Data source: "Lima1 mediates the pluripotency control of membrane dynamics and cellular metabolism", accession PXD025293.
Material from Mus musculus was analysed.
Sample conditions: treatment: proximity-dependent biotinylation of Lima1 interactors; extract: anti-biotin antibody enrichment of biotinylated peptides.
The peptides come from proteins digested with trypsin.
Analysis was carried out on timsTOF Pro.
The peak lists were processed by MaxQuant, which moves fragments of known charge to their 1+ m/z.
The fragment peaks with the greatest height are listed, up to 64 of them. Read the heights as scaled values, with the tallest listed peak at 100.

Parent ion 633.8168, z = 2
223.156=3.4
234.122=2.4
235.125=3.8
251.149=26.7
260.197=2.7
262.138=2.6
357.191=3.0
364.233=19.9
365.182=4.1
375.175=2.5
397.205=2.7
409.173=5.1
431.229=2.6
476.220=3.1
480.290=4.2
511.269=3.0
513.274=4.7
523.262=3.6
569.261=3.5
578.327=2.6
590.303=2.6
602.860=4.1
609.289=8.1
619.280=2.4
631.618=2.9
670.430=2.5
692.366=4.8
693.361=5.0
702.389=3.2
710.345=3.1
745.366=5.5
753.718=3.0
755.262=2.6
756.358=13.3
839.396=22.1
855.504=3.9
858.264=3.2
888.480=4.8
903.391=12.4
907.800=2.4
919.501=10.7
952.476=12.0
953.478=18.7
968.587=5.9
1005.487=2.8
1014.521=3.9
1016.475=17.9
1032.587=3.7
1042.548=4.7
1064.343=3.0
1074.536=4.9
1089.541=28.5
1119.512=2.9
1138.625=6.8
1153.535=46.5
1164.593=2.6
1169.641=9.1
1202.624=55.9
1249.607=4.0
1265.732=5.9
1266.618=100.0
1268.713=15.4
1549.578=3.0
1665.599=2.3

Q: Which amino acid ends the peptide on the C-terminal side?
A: Lysine (K)

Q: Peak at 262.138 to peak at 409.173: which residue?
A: Taking the difference yields 147.035, in agreement with methionine (M) with oxidation, residue mass 147.035.

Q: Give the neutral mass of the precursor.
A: First m/z − 1.00728, then × 2: 1265.619 Da.

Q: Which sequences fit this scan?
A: LHLM(+15.99)FSLM(+15.99)DK (99%)

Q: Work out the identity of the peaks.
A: 262.138 y2, 409.173 y3, 609.289 y5, 756.358 y6, 903.391 y7, 1016.475 y8, 1153.535 y9, 251.149 b2, 364.233 b3, 511.269 b4, 745.366 b6, 1005.487 b8, 839.396 y7-CH4SO, 952.476 y8-CH4SO, 1089.541 y9-CH4SO, 223.156 a2, 1266.618 p

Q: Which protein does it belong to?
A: Cullin-5 (Cul5, Q9D5V5), residues 293 to 302.

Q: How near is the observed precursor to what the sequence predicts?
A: The mass error is +3.3 ppm, as the calculated m/z is 633.8147.